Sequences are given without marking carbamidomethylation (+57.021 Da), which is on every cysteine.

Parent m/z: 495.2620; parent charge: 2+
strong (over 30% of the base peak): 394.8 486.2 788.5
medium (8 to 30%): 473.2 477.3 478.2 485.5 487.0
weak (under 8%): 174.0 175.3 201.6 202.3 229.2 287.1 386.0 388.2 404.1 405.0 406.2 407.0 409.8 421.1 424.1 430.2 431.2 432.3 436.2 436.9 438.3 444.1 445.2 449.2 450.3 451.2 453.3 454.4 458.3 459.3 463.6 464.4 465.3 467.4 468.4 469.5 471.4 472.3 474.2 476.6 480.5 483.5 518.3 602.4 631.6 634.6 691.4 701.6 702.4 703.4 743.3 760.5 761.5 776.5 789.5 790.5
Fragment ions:
388.2,y(3) +VNR
691.4,y(6) +GFV
788.5,y(7) +P
394.8,y(7) 2+
602.4,b(6)
174.0,a(2)
486.2,parent-H2O 2+
789.5,y(7) iso1
Leading candidate: NSPGFVVNR, probability 0.99
Modified residues: none; Calculated monoisotopic mass: 988.5090 Da; Intensity explained: 48%; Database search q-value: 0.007; Order not shown by the fragments: N1-S2, G4-V6, V7-R9

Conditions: The sample: organism: uncultivated soil bacteria; material: soil (bacterial protein); setting: grassland soil, untreated control area, 5-10 cm depth. The protease here was trypsin. Recorded on LTQ Orbitrap. Fragment masses are of low resolution, good to about 0.5 m/z.